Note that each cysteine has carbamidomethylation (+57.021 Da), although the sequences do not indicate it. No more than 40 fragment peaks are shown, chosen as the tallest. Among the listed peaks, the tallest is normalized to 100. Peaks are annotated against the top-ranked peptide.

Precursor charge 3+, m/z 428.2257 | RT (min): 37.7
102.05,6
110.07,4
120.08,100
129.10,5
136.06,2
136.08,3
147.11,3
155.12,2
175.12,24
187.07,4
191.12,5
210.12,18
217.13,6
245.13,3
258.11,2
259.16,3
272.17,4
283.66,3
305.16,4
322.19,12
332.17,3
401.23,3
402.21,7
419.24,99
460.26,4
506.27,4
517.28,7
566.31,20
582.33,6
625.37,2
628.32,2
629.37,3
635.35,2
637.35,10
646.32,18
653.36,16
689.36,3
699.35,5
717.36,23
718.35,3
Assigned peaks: y1 +R = 175.12; y2 +F = 322.19; y3 +P = 419.24; y3(2+) = 210.12; y4 +F = 566.31; y4(2+) = 283.66; y5 +A = 637.35; b4 = 460.26; b5 +G = 517.28; b6 +E = 646.32; b7 +A = 717.36; y2-17 = 305.16; y3-18 = 401.23; y3-17 = 402.21; b6-64 = 582.33; b6-18 = 628.32; b7-64 = 653.36; b7-18 = 699.35; a7 = 689.36; int(GE) = 187.07; int(FP-28) = 217.13; int(FP) = 245.13; int(AGE) = 258.11; imm. E = 102.05; imm. F = 120.08
Best candidate: KM(ox)LAGEAFPFR (confidence 0.99)
Mods: oxidation on M2
Molecular formula: C59H91N15O15S
Calculated monoisotopic mass: 1281.6540 Da
Error: +1.0 ppm
Bond coverage: 7 of 10
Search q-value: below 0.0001
Organism: Sordaria macrospora
Neutral mass: 1281.655 Da

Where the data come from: Sample species: Sordaria macrospora. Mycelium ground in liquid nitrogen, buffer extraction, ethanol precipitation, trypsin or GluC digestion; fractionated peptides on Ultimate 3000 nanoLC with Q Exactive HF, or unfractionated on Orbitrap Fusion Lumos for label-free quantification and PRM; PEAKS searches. Recorded for this sample: strain: R19027 (wild type); genotype: wild type; genome: PRJNA391581; material: mycelium; time: 7 days; medium: BMM liquid medium; method: trypsin digestion, pH 8. Enzyme used for proteolysis: trypsin.